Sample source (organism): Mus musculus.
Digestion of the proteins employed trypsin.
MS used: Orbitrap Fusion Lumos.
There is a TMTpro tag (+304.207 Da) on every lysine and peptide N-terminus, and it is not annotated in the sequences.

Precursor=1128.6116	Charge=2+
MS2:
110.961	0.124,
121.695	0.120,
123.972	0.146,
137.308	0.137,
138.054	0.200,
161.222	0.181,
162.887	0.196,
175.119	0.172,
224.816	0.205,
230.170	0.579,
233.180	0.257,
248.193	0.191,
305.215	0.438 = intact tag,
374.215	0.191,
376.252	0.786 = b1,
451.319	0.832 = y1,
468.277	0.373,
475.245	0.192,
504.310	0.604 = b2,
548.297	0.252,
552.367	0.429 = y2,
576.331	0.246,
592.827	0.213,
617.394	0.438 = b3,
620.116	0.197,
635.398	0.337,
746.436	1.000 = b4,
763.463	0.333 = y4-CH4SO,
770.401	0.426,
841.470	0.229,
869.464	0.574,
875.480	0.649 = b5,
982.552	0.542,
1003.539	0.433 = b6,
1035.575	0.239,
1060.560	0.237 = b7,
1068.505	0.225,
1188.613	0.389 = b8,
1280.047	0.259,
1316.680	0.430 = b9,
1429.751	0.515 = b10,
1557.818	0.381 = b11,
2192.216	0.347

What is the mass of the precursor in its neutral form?
From (m/z − 1.00728) × 2 we get 2255.209 Da.

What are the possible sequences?
AQLEEQGQQLQM[Oxidation]TK
Match confidence: high, 99%

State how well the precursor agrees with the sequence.
Calculation gives m/z 1128.6111, hence an error of +0.4 ppm.

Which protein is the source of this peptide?
FYVE and coiled-coil domain-containing protein 1 (Fyco1, Q8VDC1), residues 989 to 1002.

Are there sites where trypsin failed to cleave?
It has none.

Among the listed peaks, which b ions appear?
b1, b2, b3, b4, b5, b6, b7, b8, b9, b10 and b11.